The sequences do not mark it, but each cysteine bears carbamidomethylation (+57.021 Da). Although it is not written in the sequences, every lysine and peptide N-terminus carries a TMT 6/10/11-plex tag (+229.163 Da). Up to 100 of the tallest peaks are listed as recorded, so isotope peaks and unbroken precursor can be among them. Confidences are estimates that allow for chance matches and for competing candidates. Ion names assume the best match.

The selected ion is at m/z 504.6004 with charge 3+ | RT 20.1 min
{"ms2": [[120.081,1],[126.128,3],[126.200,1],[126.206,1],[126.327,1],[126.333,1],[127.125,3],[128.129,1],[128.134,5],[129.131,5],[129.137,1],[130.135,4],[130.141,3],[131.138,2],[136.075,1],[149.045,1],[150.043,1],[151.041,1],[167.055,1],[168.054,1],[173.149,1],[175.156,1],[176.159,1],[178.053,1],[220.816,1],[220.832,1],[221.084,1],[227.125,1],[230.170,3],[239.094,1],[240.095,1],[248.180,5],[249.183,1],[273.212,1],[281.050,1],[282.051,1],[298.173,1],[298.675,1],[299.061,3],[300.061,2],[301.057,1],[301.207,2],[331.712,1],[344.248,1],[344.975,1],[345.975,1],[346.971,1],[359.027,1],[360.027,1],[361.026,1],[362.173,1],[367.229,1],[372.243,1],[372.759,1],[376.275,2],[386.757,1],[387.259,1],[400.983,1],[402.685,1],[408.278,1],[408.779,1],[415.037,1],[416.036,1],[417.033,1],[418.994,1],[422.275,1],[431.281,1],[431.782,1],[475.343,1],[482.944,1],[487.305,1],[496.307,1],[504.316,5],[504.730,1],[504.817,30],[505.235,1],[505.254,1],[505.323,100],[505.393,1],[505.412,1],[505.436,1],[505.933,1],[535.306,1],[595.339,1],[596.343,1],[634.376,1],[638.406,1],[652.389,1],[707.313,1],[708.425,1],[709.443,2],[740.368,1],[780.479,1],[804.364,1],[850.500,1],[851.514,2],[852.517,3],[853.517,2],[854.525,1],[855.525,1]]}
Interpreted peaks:
707.31: y5
804.36: y6
402.69: y6^2
367.23: b1
595.34: b3
298.17: b3^2
708.43: b4
740.37: y6-CH4SO
230.17: tag ion
126.13: reporter
127.13: reporter
128.13: reporter
128.13: reporter
129.13: reporter
129.14: reporter
130.14: reporter
130.14: reporter
131.14: reporter
298.68: b3^2 iso1
596.34: b3 iso1
Plausible peptides:
- HIDLPQEM[+15.9949]QR | 0.90
Modified residues: oxidation on M8
Formula: C61[13C]4H107N18[15N]O20S
Precursor error: +1.9 ppm
Protein: Slipin family protein (DQK91_04150, A0A6P1ZNI5)
Protein positions: 161-170
Residues whose order the peaks leave open: I2-D3, Q6-R10

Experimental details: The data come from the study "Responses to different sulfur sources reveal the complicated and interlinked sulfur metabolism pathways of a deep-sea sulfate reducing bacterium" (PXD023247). The sample material stems from Oceanidesulfovibrio marinus. Proteolysis: trypsin. Instrument: Q Exactive Plus; fragmentation: HCD.